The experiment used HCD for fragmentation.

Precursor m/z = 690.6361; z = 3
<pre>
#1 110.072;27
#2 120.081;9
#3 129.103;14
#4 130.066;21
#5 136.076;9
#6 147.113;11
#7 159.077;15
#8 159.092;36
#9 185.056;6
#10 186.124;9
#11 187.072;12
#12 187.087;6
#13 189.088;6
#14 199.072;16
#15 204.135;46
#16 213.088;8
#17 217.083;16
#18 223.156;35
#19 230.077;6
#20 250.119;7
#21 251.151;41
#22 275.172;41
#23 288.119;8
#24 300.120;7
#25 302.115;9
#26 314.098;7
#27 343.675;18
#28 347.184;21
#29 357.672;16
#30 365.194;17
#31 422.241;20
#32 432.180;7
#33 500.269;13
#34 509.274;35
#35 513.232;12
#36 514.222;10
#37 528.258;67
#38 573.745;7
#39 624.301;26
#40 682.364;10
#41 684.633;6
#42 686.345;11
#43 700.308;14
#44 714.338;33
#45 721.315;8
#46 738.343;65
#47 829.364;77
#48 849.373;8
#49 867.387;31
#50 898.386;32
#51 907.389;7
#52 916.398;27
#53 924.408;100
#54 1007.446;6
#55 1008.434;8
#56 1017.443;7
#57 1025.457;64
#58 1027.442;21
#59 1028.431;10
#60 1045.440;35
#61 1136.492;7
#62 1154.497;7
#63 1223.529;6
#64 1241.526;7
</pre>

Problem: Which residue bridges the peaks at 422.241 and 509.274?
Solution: The gap is 87.033, which matches serine (S), residue mass 87.032.

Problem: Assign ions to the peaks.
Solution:
y1 +K	147.113
y2 +G	204.135
y3 +A	275.172
y4 +F	422.241
y5 +S	509.274
y6 +D	624.301
y7 +N	738.343
y8 +E	867.387
y9 +G	924.408
y10 +T	1025.457
y10^2+	513.232
y11 +E	1154.497
y12 +S	1241.526
b2 +HI	251.151
b3 +N	365.194
b4 +Y	528.258
b5 +W	714.338
b5^2+	357.672
b6 +D	829.364
b7 +S	916.398
b8 +E	1045.440
b9^2+ +T	573.745
y1-H2O	129.103
y2-H2O	186.124
y7-NH3	721.315
y8-H2O	849.373
y9-NH3	907.389
y10-H2O	1007.446
y10-NH3	1008.434
y11-H2O	1136.492
y12-H2O	1223.529
b3-H2O	347.184
b7-H2O	898.386
b8-H2O^2+	514.222
a2	223.156
a5	686.345
a8	1017.443
p-H2O^3+	684.633
internal-TG	159.077
internal-GE	187.072
internal-SE-CO	189.088
internal-SE-H2O	199.072
internal-SE	217.083
internal-ND	230.077
internal-ETG	288.119
internal-WD	302.115
H immonium	110.072
F immonium	120.081
Y immonium	136.076
W immonium	159.092

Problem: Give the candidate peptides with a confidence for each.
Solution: HINYWDSETGENDSFAGK
Certainty: 99%
Other possibilities: nothing close

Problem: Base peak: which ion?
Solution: m/z 924.408: y9, the last 9 residues (GENDSFAGK), charge 1+.